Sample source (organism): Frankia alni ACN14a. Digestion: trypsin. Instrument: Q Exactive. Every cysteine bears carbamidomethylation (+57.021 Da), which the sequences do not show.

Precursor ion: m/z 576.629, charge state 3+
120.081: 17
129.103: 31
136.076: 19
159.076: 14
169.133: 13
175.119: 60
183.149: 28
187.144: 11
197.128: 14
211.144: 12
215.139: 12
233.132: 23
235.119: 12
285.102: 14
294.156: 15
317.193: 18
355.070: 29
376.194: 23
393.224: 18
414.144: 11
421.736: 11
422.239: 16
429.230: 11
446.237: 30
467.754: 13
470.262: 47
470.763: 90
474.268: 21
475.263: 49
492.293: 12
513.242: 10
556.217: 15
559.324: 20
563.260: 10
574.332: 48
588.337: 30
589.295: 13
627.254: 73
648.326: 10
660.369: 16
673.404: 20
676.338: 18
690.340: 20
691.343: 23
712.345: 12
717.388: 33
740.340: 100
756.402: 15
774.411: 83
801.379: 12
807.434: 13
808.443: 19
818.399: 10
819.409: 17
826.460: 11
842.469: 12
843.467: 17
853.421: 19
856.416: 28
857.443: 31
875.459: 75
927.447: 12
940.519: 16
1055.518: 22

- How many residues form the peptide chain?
  Number of residues: 17.

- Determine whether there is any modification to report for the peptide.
  Yep: oxidation on M1.

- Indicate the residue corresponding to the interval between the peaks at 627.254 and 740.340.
  The gap comes to 113.086. The residue that fits is leucine or isoleucine (L/I), residue mass 113.084.

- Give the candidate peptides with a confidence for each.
  M(+15.99)HEAAALITGGTLEAAR
Certainty: 99%

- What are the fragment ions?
  y(1): 175.119
y(3): 317.193
y(4): 446.237
y(5): 559.324
y(6): 660.369
y(7): 717.388
y(8): 774.411
y(9): 875.459
b(2): 285.102
b(3): 414.144
b(5): 556.217
b(6): 627.254
b(7): 740.340
b(8): 853.421
y(8)-H2O: 756.402
y(9)-H2O: 857.443
y(9)-H2O^2: 429.230
b(6)-CH4SO: 563.260
b(7)-CH4SO: 676.338
a(7): 712.345

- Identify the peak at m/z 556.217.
  The peak at m/z 556.217 is the ion b(5), which here means the first 5 residues (MHEAA), charge 1+.

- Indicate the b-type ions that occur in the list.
  b2, b3, b5, b6, b7 and b8.